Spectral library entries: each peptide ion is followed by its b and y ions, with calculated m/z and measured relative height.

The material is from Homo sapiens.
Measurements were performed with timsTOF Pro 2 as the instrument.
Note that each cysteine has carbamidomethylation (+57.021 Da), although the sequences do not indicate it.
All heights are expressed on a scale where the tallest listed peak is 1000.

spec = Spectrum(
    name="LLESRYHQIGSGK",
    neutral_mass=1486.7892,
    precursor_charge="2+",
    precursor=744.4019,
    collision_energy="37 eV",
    mzs=[291.166, 348.188, 356.218, 461.272, 589.330, 599.351, 726.389, 762.414, 889.453, 899.473, 1027.532, 1045.554, 1132.586, 1140.616, 1197.637, 1261.628, 1284.670, 1341.691],
    intensities=[663, 596, 938, 910, 433, 1000, 326, 455, 590, 438, 540, 382, 309, 449, 573, 332, 511, 337],
    ion=["y3", "y4", "b3", "y5", "y6", "b5", "y7", "b6", "y8", "b7", "b8", "y9", "y10", "b9", "b10", "y11", "b11", "b12"]
)

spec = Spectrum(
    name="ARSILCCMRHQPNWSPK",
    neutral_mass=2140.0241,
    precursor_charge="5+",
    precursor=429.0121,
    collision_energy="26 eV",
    mzs=[244.166, 315.178, 428.262, 428.719, 541.346, 574.778, 631.320, 643.307, 707.337, 720.835, 728.373, 800.850],
    intensities=[1000, 736, 616, 717, 365, 535, 403, 503, 415, 509, 749, 736],
    ion=["y2", "b3", "b4", "y7^2", "b5", "b9^2", "y5", "b10^2", "b11^2", "y11^2", "y6", "y12^2"]
)

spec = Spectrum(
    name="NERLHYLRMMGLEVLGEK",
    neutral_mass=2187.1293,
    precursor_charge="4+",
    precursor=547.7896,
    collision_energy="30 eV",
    mzs=[333.177, 446.261, 513.278, 545.329, 650.337, 674.372, 688.375, 701.348, 757.890, 769.907, 822.411, 871.945, 956.998],
    intensities=[638, 589, 986, 1000, 390, 901, 837, 752, 667, 837, 617, 830, 610],
    ion=["y3", "y4", "b4", "y5", "b5", "y6", "y12^2", "b11^2", "b12^2", "y13^2", "b13^2", "b14^2", "b16^2"]
)

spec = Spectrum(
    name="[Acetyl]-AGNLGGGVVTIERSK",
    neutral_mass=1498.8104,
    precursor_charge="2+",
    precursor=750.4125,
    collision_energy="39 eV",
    mzs=[390.246, 398.203, 455.225, 519.289, 632.373, 733.420, 832.489, 931.557, 988.579, 1045.600, 1102.621, 1215.706, 1329.749, 1386.770],
    intensities=[322, 256, 273, 221, 260, 474, 291, 73, 228, 194, 1000, 249, 190, 256],
    ion=["y3", "b4", "b5", "y4", "y5", "y6", "y7", "y8", "y9", "y10", "y11", "y12", "y13", "y14"]
)

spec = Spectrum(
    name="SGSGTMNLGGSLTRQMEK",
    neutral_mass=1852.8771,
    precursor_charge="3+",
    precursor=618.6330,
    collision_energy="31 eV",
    mzs=[232.093, 276.155, 390.162, 396.705, 407.196, 521.202, 535.254, 553.785, 610.327, 635.245, 660.322, 667.348, 691.356, 724.352, 732.869, 748.329, 783.392, 792.403, 811.903, 855.419, 883.930, 905.487, 992.519, 1049.541, 1106.562, 1219.646, 1333.689],
    intensities=[302, 702, 283, 581, 204, 340, 196, 1000, 487, 472, 400, 740, 721, 445, 928, 109, 245, 91, 864, 630, 592, 238, 204, 268, 468, 241, 328],
    ion=["b3", "y2", "b5", "y6^2", "y3", "b6", "y4", "y10^2", "y11^2", "b7", "b14^2", "y12^2", "y5", "b15^2", "y13^2", "b8", "y14^2", "y6", "y15^2", "y16^2", "y17^2", "y7", "y8", "y9", "y10", "y11", "y12"]
)

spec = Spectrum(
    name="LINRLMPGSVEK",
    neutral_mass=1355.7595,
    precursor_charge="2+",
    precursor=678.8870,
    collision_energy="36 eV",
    mzs=[276.155, 610.404, 616.330, 741.444, 747.371, 982.550, 1081.619, 1210.661],
    intensities=[1000, 689, 708, 748, 883, 388, 689, 738],
    ion=["y2", "b5", "y6", "b6", "y7", "b9", "b10", "b11"]
)

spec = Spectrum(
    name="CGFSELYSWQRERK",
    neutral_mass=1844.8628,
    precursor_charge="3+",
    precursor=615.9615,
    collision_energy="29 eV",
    mzs=[218.059, 365.128, 452.160, 576.799, 581.202, 633.341, 694.286, 697.862, 741.378, 814.913, 843.423],
    intensities=[381, 261, 372, 440, 235, 334, 117, 202, 1000, 320, 202],
    ion=["b2", "b3", "b4", "y8^2", "b5", "y9^2", "b6", "y10^2", "y11^2", "y12^2", "y13^2"]
)